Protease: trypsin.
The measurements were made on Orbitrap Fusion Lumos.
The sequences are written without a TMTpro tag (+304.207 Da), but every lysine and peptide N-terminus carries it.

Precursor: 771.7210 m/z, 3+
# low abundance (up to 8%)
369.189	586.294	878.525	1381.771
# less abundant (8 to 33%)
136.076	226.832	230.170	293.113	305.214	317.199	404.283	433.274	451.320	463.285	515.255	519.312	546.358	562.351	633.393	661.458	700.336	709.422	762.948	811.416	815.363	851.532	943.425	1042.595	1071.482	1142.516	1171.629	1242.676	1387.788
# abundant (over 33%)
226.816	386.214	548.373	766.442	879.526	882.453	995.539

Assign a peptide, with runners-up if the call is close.
1) QLYGLYEAQQDNAEPNR: 0.99

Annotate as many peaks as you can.
- 386.214: y3
- 515.255: y4
- 586.294: y5
- 700.336: y6
- 815.363: y7
- 943.425: y8
- 1071.482: y9
- 1142.516: y10
- 433.274: b1
- 546.358: b2
- 709.422: b3
- 766.442: b4
- 879.526: b5
- 1042.595: b6
- 1171.629: b7
- 1242.676: b8
- 369.189: y3-NH3
- 851.532: a5
- 293.113: int YE
- 136.076: imm Y
- 305.214: whole tag
Apparently also in the isolation window: VDYEAIPK, charge 2, m/z 771.95; its peaks: y1 451.320, b2 519.312, y2 548.373, y3 661.458, b4 811.416, b5 882.453, b6 995.539